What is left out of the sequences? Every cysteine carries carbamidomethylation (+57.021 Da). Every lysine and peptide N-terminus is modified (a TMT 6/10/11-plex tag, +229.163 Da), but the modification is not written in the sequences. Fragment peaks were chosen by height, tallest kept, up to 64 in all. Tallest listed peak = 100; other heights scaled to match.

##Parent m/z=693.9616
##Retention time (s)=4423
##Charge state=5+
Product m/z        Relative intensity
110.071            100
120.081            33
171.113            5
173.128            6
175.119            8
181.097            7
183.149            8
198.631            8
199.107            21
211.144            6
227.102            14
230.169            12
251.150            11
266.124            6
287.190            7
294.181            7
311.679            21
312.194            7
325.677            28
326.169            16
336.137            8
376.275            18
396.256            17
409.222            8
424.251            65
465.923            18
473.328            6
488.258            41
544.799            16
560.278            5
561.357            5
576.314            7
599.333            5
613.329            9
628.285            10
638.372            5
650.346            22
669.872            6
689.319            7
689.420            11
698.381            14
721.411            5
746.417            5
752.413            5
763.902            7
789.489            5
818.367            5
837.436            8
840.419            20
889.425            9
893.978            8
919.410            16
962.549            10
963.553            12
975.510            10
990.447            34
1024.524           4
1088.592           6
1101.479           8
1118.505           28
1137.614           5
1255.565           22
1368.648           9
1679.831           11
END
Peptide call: GHPEPLDLHLGMFLPTLLHQATEEQQER, 0.99
Chemical formula: C151[13C]4H242N41[15N]O46S
Precursor error: +0.1 ppm
Cleavages seen: 20 of 27
Residues whose order the peaks leave open: P3-E4, P5-D7, P15-L17, Q25-E27
Fragment ions: 175.12 is y1, 560.28 is y4, 689.32 is y5, 818.37 is y6, 919.41 is y7, 990.45 is y8, 1118.51 is y9, 1255.57 is y10, 628.29 is y10(2+), 1368.65 is y11, 1679.83 is y14, 840.42 is y14(2+), 287.19 is b1, 424.25 is b2, 650.35 is b4, 325.68 is b4(2+), 975.51 is b7, 488.26 is b7(2+), 1088.59 is b8, 544.80 is b8(2+), 613.33 is b9(2+), 409.22 is b9(3+), 669.87 is b10(2+), 698.38 is b11(2+), 465.92 is b11(3+), 763.90 is b12(2+), 837.44 is b13(2+), 893.98 is b14(2+), 1101.48 is y9-NH3, 396.26 is a2, 171.11 is internal LG, 181.10 is internal PT-H2O, 183.15 is internal PL-CO, 199.11 is internal PT, 211.14 is internal PL, 227.10 is internal PE, 251.15 is internal LH, 266.12 is internal HQ, 294.18 is internal LPT-H2O, 312.19 is internal LPT, 326.17 is internal PLD, 336.14 is internal GMF, 576.31 is internal PLDLH, 110.07 is immonium H, 120.08 is immonium F, 230.17 is whole tag

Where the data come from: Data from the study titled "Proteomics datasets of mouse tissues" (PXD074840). The biological material was derived from Mus musculus. Recorded for this sample: strain: C57BL/6N; sex: male and female mixed in TMT set. Protease: trypsin. MS instrument: Orbitrap Exploris 240 | fragmentation: HCD.